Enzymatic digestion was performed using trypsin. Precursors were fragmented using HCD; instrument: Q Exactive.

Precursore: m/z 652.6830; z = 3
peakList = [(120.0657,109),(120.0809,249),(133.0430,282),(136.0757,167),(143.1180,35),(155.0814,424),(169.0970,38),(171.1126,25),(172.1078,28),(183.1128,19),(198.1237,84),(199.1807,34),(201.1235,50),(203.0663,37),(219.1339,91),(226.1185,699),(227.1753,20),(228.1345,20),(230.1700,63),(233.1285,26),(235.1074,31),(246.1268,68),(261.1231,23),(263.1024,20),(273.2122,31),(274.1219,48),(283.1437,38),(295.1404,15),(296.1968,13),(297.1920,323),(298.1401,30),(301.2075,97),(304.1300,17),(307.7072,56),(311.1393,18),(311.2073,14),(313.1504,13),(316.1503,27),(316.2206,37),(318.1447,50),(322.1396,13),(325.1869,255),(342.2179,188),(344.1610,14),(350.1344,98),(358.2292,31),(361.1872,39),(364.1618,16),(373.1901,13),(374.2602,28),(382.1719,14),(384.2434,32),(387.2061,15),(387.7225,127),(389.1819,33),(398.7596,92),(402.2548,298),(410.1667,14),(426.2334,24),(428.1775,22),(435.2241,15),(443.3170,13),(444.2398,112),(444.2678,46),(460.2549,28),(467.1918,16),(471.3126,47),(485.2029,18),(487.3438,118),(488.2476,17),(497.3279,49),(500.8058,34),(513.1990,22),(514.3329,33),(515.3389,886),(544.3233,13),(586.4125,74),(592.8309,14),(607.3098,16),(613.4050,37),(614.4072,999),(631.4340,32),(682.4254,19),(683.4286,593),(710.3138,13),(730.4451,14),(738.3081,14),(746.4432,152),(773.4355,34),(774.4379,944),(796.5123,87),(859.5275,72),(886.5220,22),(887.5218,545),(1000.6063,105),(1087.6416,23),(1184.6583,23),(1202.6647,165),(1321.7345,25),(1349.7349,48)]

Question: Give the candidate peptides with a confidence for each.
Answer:
1) [TMT6plex]-ATLVC[Carbamidomethyl]LISDFYPGAVT (prob. 99%)

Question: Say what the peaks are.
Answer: 120.0657 (y1); 219.1339 (y2); 607.3098 (y6); 301.2075 (b1); 402.2548 (b2); 515.3389 (b3); 614.4072 (b4); 774.4379 (b5); 887.5218 (b6); 1000.6063 (b7); 1087.6416 (b8); 1202.6647 (b9); 1349.7349 (b10); 201.1235 (y2-H2O); 426.2334 (y5-H2O); 384.2434 (b2-H2O); 497.3279 (b3-H2O); 1184.6583 (b9-H2O); 273.2122 (a1); 374.2602 (a2); 487.3438 (a3); 586.4125 (a4); 746.4432 (a5); 859.5275 (a6); 1321.7345 (a10); 143.1180 (internal AV-CO); 155.0814 (internal PG); 171.1126 (internal AV); 199.1807 (internal LI-CO); 203.0663 (internal SD); 226.1185 (internal PGA); 227.1753 (internal LI); 228.1345 (internal GAV); 233.1285 (internal YP-CO); 235.1074 (internal DF-CO); 246.1268 (internal C[Carbamidomethyl]L-CO); 261.1231 (internal YP); 263.1024 (internal DF); 274.1219 (internal C[Carbamidomethyl]L); 283.1437 (internal FY-CO); 298.1401 (internal ISD-H2O); 311.1393 (internal FY); 316.1503 (internal ISD); 318.1447 (internal YPG); 325.1869 (internal PGAV); 350.1344 (internal SDF); 373.1901 (internal LVC[Carbamidomethyl]); 387.2061 (internal C[Carbamidomethyl]LI); 389.1819 (internal YPGA); 513.1990 (internal SDFY); 120.0809 (Imm-F); 133.0430 (Imm-C(cam)); 136.0757 (Imm-Y); 230.1700 (intact tag)

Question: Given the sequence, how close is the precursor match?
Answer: Expected m/z 652.6832; deviation -0.3 ppm.